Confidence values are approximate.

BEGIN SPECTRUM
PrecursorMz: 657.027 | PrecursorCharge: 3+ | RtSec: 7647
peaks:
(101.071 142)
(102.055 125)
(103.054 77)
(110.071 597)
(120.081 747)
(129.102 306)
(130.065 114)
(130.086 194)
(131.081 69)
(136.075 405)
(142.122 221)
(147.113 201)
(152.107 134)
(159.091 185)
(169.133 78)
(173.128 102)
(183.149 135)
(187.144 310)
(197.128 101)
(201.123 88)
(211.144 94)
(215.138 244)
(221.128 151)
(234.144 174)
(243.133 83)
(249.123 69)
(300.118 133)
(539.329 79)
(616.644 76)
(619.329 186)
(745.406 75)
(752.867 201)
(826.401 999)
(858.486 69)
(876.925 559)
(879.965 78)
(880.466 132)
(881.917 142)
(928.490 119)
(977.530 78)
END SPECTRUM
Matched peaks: immonium H = 110.07, immonium Y = 136.08, y1-H2O = 129.10, y1 = 147.11, y1-NH3 = 130.09, y16³⁺ = 619.33, a2 = 183.15, internal PSD = 300.12, y15²⁺ isotope = 880.47, immonium E = 102.06, y16²⁺ = 928.49, b2 = 211.14, y15²⁺ = 879.97, y6 = 745.41, y7 = 858.49
Call: LPSDIAHLTYLEELNLK
Assignment confidence: 90%
Bond coverage: 5 of 16; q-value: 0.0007

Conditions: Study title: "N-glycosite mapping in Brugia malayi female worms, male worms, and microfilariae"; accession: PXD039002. Organism of origin: Brugia malayi. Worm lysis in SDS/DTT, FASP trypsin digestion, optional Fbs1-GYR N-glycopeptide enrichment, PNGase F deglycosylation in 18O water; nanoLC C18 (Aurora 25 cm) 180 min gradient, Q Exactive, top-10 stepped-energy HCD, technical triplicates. Sample details: material: microfilariae; time: microfilariae; treatment: PNGase F deglycosylation in 18O water; extract: total tryptic peptides (no enrichment). The digestion used trypsin. Acquisition details: instrument Q Exactive, fragmentation HCD.